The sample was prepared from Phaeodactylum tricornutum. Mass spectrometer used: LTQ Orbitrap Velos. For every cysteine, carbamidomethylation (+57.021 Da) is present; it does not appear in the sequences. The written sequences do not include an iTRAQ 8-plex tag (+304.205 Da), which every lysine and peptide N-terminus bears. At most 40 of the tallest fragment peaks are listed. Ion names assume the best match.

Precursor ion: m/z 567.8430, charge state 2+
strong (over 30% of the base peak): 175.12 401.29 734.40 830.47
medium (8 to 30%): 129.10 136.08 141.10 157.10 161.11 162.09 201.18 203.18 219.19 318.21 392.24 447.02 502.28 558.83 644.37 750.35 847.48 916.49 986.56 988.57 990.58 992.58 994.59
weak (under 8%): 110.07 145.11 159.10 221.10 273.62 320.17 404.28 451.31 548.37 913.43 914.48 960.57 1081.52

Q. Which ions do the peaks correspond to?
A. y1 (175.12); y3 (401.29); y5 (644.37); b1 (392.24); b4 (734.40); b5 (847.48); b6 (960.57); parent-H2O²⁺ (558.83)

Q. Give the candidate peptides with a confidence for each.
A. SVQDLLR, 0.99